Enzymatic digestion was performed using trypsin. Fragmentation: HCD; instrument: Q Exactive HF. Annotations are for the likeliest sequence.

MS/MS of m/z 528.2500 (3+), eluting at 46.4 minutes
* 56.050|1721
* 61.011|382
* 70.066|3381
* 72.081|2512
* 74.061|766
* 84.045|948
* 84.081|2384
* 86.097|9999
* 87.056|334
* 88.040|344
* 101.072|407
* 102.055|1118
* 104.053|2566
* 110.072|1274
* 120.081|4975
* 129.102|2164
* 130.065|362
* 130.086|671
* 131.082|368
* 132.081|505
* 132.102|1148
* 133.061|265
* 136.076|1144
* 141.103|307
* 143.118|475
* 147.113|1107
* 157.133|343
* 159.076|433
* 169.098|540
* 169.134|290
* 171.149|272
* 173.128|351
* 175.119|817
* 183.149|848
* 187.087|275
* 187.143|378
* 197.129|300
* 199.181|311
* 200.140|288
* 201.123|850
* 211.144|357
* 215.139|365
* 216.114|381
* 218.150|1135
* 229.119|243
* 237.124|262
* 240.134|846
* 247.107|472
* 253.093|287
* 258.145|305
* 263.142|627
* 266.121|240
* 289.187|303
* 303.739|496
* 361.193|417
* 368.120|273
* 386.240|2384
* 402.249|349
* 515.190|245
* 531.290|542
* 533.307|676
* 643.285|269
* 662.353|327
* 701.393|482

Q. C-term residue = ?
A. Lysine, symbol K.

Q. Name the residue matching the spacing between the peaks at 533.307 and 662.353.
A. The spacing of 129.046 matches glutamate (E), whose residue mass is 129.043.

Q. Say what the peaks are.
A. 147.113 y1 +K, 74.061 y1^2, 218.150 y2 +A, 289.187 y3 +A, 386.240 y4 +P, 533.307 y5 +F, 662.353 y6 +E, 643.285 b5, 129.102 y1-H2O, 130.086 y1-NH3, 200.140 y2-H2O, 201.123 y2-NH3, 240.134 int PAA, 368.120 int HDD, 515.190 int FHDD, 70.066 immonium P, 84.045 immonium E-H2O, 84.081 immonium K-NH3, 88.040 immonium D, 102.055 immonium E, 104.053 immonium M, 110.072 immonium H, 120.081 immonium F

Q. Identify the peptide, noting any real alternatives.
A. KFHDDFMEFPAAK (0.99)

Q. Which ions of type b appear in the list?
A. b5.

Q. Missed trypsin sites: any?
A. n = 1; after K1.

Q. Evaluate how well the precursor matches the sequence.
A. Calculation gives m/z 528.2501, hence an error of -0.3 ppm.